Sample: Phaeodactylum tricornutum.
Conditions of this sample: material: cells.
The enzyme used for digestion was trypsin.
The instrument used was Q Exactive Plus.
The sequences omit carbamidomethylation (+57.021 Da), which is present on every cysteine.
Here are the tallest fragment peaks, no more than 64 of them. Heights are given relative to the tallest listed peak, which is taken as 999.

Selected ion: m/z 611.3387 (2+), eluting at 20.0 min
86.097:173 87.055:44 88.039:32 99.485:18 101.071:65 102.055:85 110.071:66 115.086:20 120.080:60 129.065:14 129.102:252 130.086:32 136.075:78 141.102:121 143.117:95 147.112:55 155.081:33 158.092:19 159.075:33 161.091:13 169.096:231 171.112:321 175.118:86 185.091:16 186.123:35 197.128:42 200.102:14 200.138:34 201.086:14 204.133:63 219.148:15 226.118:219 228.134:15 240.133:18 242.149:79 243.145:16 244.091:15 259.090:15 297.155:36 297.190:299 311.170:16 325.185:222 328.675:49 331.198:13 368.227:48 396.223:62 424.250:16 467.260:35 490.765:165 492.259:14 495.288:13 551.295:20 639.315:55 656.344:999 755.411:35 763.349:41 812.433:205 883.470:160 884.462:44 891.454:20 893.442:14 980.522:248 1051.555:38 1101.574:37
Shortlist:
#1 VAAPAGVPQQQR (confidence 99%)
Mods: none | Molecular formula: C52H88N18O16 | Calculated mass: 1220.6626 Da | Precursor error: +0.2 ppm | Intensity explained: 65% | Bond coverage: 7 of 11 | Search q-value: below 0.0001 | Protein's organism: Phaeodactylum tricornutum | Neutral mass: 1220.663 Da | Order not shown by the fragments: V1-A2, P8-Q11
Peak labels:
86.097 173 ?
87.055 44 ?
88.039 32 ?
99.485 18 ?
101.071 65 Q immonium
102.055 85 ?
110.071 66 ?
115.086 20 ?
120.080 60 ?
129.065 14 internal AG
129.102 252 ?
130.086 32 ?
136.075 78 ?
141.102 121 internal AP-CO
143.117 95 a2
147.112 55 ?
155.081 33 ?
158.092 19 y1-NH3
159.075 33 ?
161.091 13 ?
169.096 231 internal AP
171.112 321 b2
175.118 86 y1
185.091 16 ?
186.123 35 ?
197.128 42 internal VP
200.102 14 ?
200.138 34 ?
201.086 14 ?
204.133 63 ?
219.148 15 ?
226.118 219 internal PQ
228.134 15 internal AGV
240.133 18 internal AAP
242.149 79 b3
243.145 16 ?
244.091 15 ?
259.090 15 ?
297.155 36 internal APAG
297.190 299 ?
311.170 16 internal AAPA
325.185 222 internal VPQ
328.675 49 ?
331.198 13 ?
368.227 48 ?
396.223 62 ?
424.250 16 ?
467.260 35 b6
490.765 165 y9²⁺
492.259 14 ?
495.288 13 ?
551.295 20 ?
639.315 55 y5-NH3
656.344 999 y5
755.411 35 y6
763.349 41 ?
812.433 205 y7
883.470 160 y8
884.462 44 ?
891.454 20 ?
893.442 14 ?
980.522 248 y9
1051.555 38 y10
1101.574 37 ?